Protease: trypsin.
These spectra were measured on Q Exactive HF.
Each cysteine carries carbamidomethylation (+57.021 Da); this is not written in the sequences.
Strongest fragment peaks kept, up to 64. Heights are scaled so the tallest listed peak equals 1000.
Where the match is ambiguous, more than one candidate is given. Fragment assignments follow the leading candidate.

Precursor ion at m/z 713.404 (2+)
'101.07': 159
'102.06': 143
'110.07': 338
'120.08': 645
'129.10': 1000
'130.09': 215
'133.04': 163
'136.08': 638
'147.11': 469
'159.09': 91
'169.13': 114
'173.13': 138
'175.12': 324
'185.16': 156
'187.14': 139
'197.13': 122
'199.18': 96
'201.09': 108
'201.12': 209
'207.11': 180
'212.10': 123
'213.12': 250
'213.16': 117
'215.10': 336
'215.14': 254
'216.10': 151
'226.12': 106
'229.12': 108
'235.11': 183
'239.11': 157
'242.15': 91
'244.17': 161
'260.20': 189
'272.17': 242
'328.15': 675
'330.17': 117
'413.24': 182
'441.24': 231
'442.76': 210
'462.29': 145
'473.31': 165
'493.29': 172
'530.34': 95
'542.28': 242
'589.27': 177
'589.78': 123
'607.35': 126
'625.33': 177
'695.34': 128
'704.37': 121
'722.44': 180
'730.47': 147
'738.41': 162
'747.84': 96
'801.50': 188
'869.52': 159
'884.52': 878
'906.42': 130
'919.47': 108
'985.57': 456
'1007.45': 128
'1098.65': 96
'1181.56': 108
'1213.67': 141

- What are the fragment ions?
  147.11 -> y1 +K, 260.20 -> y2 +L, 473.31 -> y5 +GGV, 884.52 -> y9, 442.76 -> y9++, 985.57 -> y10 +T, 493.29 -> y10++, 1098.65 -> y11 +I, 1213.67 -> y12 +D, 607.35 -> y12++, 213.12 -> b2 +(ac)-AV, 328.15 -> b3 +D, 441.24 -> b4 +I, 542.28 -> b5 +T, 129.10 -> y1-H2O, 130.09 -> y1-NH3, 413.24 -> a4, 330.17 -> internal-DIT

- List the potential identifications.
  1. (ac)-AVDITPAKDGGVLK, probability 0.99

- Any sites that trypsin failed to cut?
  1 altogether: after K8.

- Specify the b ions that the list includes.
  b2, b3, b4 and b5.

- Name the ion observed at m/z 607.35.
  Peak at m/z 607.35, assigned y12++: the last 12 residues (DITPAKDGGVLK), charge 2+.